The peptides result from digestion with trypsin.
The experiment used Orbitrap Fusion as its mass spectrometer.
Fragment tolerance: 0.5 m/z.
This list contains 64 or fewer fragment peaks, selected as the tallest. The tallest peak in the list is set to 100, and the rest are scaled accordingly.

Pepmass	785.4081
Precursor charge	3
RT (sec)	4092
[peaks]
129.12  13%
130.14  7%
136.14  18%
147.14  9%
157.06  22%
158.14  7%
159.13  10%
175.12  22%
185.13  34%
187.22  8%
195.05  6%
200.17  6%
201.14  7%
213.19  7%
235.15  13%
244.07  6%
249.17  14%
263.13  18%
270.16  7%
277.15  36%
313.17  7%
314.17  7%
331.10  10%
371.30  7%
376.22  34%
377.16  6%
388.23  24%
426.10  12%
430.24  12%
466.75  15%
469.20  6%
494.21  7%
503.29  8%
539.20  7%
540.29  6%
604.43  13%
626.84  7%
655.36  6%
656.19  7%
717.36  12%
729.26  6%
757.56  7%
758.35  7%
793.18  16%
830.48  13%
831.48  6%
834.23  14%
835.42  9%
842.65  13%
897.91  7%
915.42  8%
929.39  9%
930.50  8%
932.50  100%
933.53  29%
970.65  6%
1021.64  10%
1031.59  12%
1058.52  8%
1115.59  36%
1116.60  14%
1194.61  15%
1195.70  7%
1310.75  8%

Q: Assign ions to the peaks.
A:
y1+ 175.12
y3++ 159.13
y4+ 388.23
y5+ 503.29
y6+ 604.43
y7+ 717.36
y8+ 830.48
y10+ 1058.52
y11+ 1115.59
y12++ 626.84
y13++ 655.36
y15++ 757.56
y16++ 793.18
y17++ 842.65
y20++ 970.65
b2+ 185.13
b3+ 314.17
y4-NH3+ 371.30
y1-H2O+ or a2+ 157.06
y8+ iso1 831.48
y11+ iso1 1116.60

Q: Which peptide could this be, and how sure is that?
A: LAETGAQVAGFGHGEVLLTDAAAR, probability 0.99

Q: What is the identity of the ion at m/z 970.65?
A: The ion observed at m/z 970.65 is y20++. It represents the last 20 residues (GAQVAGFGHGEVLLTDAAAR), charge 2+.

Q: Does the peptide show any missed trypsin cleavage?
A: None.